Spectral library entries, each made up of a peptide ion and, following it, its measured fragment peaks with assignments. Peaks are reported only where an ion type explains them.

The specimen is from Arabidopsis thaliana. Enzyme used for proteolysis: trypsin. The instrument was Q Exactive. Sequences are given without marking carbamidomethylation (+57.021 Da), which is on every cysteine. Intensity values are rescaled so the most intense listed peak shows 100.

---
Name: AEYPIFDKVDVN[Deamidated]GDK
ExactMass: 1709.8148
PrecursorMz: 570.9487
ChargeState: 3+
ions:
- {mz: 120.082, intensity: 56, assignment: "F immonium"}
- {mz: 129.103, intensity: 35, assignment: "y1-H2O"}
- {mz: 130.087, intensity: 6, assignment: "y1-NH3"}
- {mz: 136.076, intensity: 100, assignment: "Y immonium"}
- {mz: 147.114, intensity: 12, assignment: "y1"}
- {mz: 173.093, intensity: 43, assignment: "a2"}
- {mz: 183.150, intensity: 33, assignment: "int PI-CO"}
- {mz: 201.088, intensity: 33, assignment: "b2"}
- {mz: 211.145, intensity: 11, assignment: "int PI"}
- {mz: 319.161, intensity: 11, assignment: "y3"}
- {mz: 434.190, intensity: 10, assignment: "y4"}
- {mz: 533.258, intensity: 11, assignment: "y5"}
- {mz: 569.275, intensity: 11, assignment: "y10^2"}
- {mz: 648.282, intensity: 11, assignment: "y6"}
- {mz: 674.348, intensity: 14, assignment: "y12^2"}
- {mz: 747.358, intensity: 10, assignment: "y7"}
- {mz: 1137.559, intensity: 16, assignment: "y10"}
Confidence in the match: high, 98%

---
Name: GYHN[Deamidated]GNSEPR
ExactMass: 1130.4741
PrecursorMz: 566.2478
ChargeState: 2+
ions:
- {mz: 136.077, intensity: 14, assignment: "Y immonium"}
- {mz: 158.092, intensity: 4, assignment: "y1-NH3"}
- {mz: 175.120, intensity: 26, assignment: "y1"}
- {mz: 193.098, intensity: 14, assignment: "a2"}
- {mz: 199.073, intensity: 3, assignment: "int SE-H2O"}
- {mz: 217.082, intensity: 3, assignment: "int SE"}
- {mz: 225.098, intensity: 3, assignment: "int HN[Deamidated]-CO"}
- {mz: 253.095, intensity: 15, assignment: "int HN[Deamidated]"}
- {mz: 255.146, intensity: 17, assignment: "y2-NH3"}
- {mz: 272.173, intensity: 88, assignment: "y2"}
- {mz: 301.130, intensity: 4, assignment: "int YH"}
- {mz: 340.142, intensity: 36, assignment: "b3-H2O"}
- {mz: 358.153, intensity: 19, assignment: "b3"}
- {mz: 447.200, intensity: 15, assignment: "y8-H2O^2"}
- {mz: 456.204, intensity: 47, assignment: "y8^2"}
- {mz: 473.178, intensity: 5, assignment: "b4"}
- {mz: 488.244, intensity: 5, assignment: "y4"}
- {mz: 659.314, intensity: 44, assignment: "y6"}
- {mz: 756.332, intensity: 11, assignment: "y7-H2O"}
- {mz: 757.320, intensity: 12, assignment: "y7-NH3"}
- {mz: 774.342, intensity: 100, assignment: "y7"}
- {mz: 911.405, intensity: 9, assignment: "y8"}
Confidence in the match: high, 99%

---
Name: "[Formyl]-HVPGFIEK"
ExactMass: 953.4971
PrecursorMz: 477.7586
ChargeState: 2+
ions:
- {mz: 120.082, intensity: 15, assignment: "F immonium"}
- {mz: 129.103, intensity: 15, assignment: "y1-H2O"}
- {mz: 130.087, intensity: 8, assignment: "y1-NH3"}
- {mz: 138.067, intensity: 6, assignment: "a1"}
- {mz: 147.113, intensity: 8, assignment: "y1"}
- {mz: 155.082, intensity: 13, assignment: "int PG"}
- {mz: 166.062, intensity: 100, assignment: "b1"}
- {mz: 233.166, intensity: 2, assignment: "int FI-CO"}
- {mz: 237.136, intensity: 20, assignment: "a2"}
- {mz: 243.136, intensity: 2, assignment: "int IE"}
- {mz: 258.146, intensity: 9, assignment: "y2-H2O"}
- {mz: 261.162, intensity: 2, assignment: "int FI"}
- {mz: 265.130, intensity: 21, assignment: "b2"}
- {mz: 276.156, intensity: 6, assignment: "y2"}
- {mz: 302.151, intensity: 24, assignment: "int PGF"}
- {mz: 389.241, intensity: 5, assignment: "y3"}
- {mz: 544.278, intensity: 12, assignment: "int PGFIE"}
- {mz: 548.264, intensity: 2, assignment: "b5-H2O"}
- {mz: 566.274, intensity: 2, assignment: "b5"}
- {mz: 593.337, intensity: 4, assignment: "y5"}
- {mz: 690.385, intensity: 41, assignment: "y6"}
Confidence in the match: fairly high, 90%